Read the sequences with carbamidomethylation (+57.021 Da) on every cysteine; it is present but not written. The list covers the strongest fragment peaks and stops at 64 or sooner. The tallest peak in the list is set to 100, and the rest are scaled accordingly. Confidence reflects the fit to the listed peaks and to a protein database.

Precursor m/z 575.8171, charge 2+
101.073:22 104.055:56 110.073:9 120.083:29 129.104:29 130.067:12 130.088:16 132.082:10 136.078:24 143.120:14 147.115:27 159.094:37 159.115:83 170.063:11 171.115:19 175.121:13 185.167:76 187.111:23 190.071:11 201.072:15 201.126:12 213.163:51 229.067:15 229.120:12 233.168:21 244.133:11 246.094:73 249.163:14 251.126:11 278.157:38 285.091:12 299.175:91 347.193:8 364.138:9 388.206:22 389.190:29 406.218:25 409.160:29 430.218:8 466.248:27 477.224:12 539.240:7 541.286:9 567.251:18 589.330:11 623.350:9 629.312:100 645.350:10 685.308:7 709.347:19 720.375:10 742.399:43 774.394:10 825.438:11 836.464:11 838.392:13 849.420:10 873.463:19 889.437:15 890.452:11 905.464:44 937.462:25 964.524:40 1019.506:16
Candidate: SVGANVEFTVK
Certainty: very strong
Modified residues: none
Formula: C51H83N13O17
Precursor mass error: +14.5 ppm
Backbone bonds with an ion: 5 of 10
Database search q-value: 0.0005
Observed mass: 1149.620 Da
Order not shown by the fragments: S1-V2, N5-V6, E7-V10
Peak identities:
imm(F)	120.083
y1-H2O	129.104
y1-NH3	130.088
y1	147.115
a2	159.115
b2	187.111
b3	244.133
y5	623.350
y7	836.464
y9	964.524
Probable second peptide in the scan: MNYIYGYAR [z=2] - y1 175.121, b2 246.094, b3 409.160, y4 466.248, y5 629.312, b5 685.308, y6 742.399, y7 905.464, y8 1019.506

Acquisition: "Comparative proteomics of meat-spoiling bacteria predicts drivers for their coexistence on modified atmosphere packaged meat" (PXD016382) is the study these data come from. Proteolysis: trypsin. Measured on Q Exactive HF-X (HCD).